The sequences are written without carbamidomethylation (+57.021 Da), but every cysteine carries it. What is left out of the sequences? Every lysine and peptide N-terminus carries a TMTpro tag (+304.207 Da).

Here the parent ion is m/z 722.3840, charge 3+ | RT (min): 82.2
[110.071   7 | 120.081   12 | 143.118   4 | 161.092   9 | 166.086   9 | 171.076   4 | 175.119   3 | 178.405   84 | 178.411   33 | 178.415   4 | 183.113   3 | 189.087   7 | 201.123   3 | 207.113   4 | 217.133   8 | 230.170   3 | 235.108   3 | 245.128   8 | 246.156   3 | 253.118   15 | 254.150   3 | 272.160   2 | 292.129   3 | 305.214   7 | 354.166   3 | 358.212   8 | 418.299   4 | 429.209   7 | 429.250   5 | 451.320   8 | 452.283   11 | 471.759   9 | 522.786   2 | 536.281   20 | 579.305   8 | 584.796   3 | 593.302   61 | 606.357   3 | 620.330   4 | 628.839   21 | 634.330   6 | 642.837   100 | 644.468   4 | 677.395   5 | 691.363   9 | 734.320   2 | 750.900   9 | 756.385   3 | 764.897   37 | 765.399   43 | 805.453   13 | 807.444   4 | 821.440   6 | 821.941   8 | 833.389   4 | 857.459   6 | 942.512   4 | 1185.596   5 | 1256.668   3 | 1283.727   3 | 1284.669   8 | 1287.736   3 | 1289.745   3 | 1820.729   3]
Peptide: FPGAQHENVPFIAVTSF 99%
Modified residues: only the fixed ones
Error: +1.1 ppm
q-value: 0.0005
Residues the ladder does not order: P2-G3, A13-V14
What each peak is:
[110.071   7 H immonium | 120.081   12 F immonium | 143.118   4 unassigned | 161.092   9 TS-CO internal | 166.086   9 y1 | 171.076   4 TS-H2O internal | 175.119   3 unassigned | 178.405   84 unassigned | 178.411   33 unassigned | 178.415   4 unassigned | 183.113   3 VT-H2O internal | 189.087   7 TS internal | 201.123   3 VT internal | 207.113   4 unassigned | 217.133   8 PF-CO internal | 230.170   3 unassigned | 235.108   3 y2-H2O | 245.128   8 PF internal | 246.156   3 unassigned | 253.118   15 y2 | 254.150   3 AVT-H2O internal | 272.160   2 AVT internal | 292.129   3 unassigned | 305.214   7 intact tag | 354.166   3 y3 | 358.212   8 PFI internal | 418.299   4 unassigned | 429.209   7 unassigned | 429.250   5 PFIA internal | 451.320   8 unassigned | 452.283   11 b1 | 471.759   9 b6++ | 522.786   2 unassigned | 536.281   20 b7++ | 579.305   8 unassigned | 584.796   3 unassigned | 593.302   61 b8++ | 606.357   3 b3 | 620.330   4 unassigned | 628.839   21 unassigned | 634.330   6 b9-NH3++ | 642.837   100 b9++ | 644.468   4 unassigned | 677.395   5 b4 | 691.363   9 b10++ | 734.320   2 unassigned | 750.900   9 unassigned | 756.385   3 b11-NH3++ | 764.897   37 b11++ | 765.399   43 b11++ isotope | 805.453   13 b5 | 807.444   4 unassigned | 821.440   6 b12++ | 821.941   8 b12++ isotope | 833.389   4 unassigned | 857.459   6 unassigned | 942.512   4 b6 | 1185.596   5 b8 | 1256.668   3 a9 | 1283.727   3 unassigned | 1284.669   8 b9 | 1287.736   3 unassigned | 1289.745   3 unassigned | 1820.729   3 unassigned]

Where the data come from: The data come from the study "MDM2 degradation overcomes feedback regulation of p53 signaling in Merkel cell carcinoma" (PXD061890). The specimen is from Homo sapiens. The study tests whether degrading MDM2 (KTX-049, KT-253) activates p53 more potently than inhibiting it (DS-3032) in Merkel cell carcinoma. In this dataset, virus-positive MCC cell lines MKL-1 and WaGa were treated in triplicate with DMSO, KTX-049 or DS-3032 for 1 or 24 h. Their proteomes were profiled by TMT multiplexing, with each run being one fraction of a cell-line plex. Protease used: trypsin. Instrument: Orbitrap Fusion Lumos, HCD.